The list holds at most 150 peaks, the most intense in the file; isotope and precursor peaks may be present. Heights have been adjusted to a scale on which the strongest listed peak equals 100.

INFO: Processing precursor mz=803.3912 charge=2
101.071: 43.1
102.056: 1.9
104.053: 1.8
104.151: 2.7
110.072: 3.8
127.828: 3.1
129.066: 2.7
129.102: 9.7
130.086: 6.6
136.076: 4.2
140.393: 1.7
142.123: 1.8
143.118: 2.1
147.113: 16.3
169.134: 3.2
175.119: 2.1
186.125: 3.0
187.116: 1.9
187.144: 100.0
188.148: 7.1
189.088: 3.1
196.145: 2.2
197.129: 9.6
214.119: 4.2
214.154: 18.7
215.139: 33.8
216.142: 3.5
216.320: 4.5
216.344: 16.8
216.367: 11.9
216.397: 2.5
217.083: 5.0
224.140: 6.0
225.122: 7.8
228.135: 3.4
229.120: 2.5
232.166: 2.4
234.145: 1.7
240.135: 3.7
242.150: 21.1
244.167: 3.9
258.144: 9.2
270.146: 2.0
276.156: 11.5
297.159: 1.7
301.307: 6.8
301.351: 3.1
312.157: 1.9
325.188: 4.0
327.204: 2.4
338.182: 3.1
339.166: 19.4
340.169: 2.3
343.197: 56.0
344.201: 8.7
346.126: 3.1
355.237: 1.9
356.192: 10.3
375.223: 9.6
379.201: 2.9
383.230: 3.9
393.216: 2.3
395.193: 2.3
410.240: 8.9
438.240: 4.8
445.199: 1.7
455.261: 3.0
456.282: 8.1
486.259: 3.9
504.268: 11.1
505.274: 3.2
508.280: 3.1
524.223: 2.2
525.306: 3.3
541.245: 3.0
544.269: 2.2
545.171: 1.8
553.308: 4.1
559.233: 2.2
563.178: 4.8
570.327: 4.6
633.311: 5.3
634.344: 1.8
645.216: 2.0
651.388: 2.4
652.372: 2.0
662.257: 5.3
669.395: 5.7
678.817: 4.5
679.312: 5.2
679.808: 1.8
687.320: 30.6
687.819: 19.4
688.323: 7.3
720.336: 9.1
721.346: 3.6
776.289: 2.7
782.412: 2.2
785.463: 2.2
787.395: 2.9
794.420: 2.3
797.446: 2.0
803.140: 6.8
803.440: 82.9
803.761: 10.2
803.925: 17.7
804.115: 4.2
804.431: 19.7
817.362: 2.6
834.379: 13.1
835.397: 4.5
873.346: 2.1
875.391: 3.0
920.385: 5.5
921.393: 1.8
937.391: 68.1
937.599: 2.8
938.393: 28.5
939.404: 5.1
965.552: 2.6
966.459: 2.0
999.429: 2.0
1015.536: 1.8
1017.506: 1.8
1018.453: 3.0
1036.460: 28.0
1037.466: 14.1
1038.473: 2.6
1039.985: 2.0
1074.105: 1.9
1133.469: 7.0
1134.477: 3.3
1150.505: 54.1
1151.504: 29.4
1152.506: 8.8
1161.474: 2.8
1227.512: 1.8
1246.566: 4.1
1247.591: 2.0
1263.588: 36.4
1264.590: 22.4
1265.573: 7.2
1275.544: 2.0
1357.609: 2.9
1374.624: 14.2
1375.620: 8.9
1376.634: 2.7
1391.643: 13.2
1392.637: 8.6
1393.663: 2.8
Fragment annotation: 101.071 -> Imm-Q | 102.056 -> Imm-E | 129.102 -> y_1-H2O | 130.086 -> y_1-NH3 | 147.113 -> y_1 | 186.125 -> internal-NV-CO | 187.144 -> a_2 | 188.148 -> a_2 13C | 189.088 -> internal-SE-CO | 197.129 -> b_2-H2O | 214.119 -> internal-NV | 214.154 -> internal-IQ-CO | 215.139 -> b_2 | 216.142 -> b_2 13C | 217.083 -> internal-SE | 228.135 -> internal-LN | 229.120 -> internal-EV | 242.150 -> internal-IQ | 258.144 -> y_2-H2O | 276.156 -> y_2 | 325.188 -> b_3-H2O | 327.204 -> internal-LNV | 343.197 -> b_3 | 344.201 -> b_3 13C | 346.126 -> internal-SEE | 356.192 -> internal-QLN | 375.223 -> y_3 | 455.261 -> internal-QLNV | 456.282 -> b_4 | 486.259 -> y_4-H2O | 504.268 -> y_4 | 505.274 -> y_4 13C | 570.327 -> b_5 | 633.311 -> y_5 | 651.388 -> b_6-H2O | 652.372 -> b_6-NH3 | 669.395 -> b_6 | 687.320 -> y_12-H2O++ | 687.819 -> y_12-H2O++ 13C | 688.323 -> y_12-H2O++ 13C2 | 720.336 -> y_6 | 817.362 -> y_7-NH3 | 834.379 -> y_7 | 937.391 -> y_8 | 938.393 -> y_8 13C | 939.404 -> y_8 13C2 | 1018.453 -> y_9-H2O | 1036.460 -> y_9 | 1037.466 -> y_9 13C | 1038.473 -> y_9 13C2 | 1133.469 -> y_10-NH3 | 1134.477 -> y_10-NH3 13C | 1150.505 -> y_10 | 1151.504 -> y_10 13C | 1152.506 -> y_10 13C2 | 1246.566 -> y_11-NH3 | 1263.588 -> y_11 | 1264.590 -> y_11 13C | 1374.624 -> y_12-NH3 | 1375.620 -> y_12-NH3 13C | 1376.634 -> y_12-NH3 13C2 | 1391.643 -> y_12 | 1392.637 -> y_12 13C
First choice: TIQLNVCNSEEVEK
Posterior probability: 99%
Formula: C66H112N18O26S | Explained intensity: 68% | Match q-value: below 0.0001 | From protein: D-beta-hydroxybutyrate dehydrogenase, mitochondrial (Bdh1, Q80XN0) | Species: Mus musculus | Observed mass: 1604.768 Da

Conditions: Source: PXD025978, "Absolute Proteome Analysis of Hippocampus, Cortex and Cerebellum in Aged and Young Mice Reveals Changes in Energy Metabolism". The sample was taken from Mus musculus. Sample details: strain: C57BL/10J; extract: SDS lysate, MED FASP LysC and trypsin digest. enzyme=trypsin. Fragmentation: HCD; instrument: Q Exactive HF.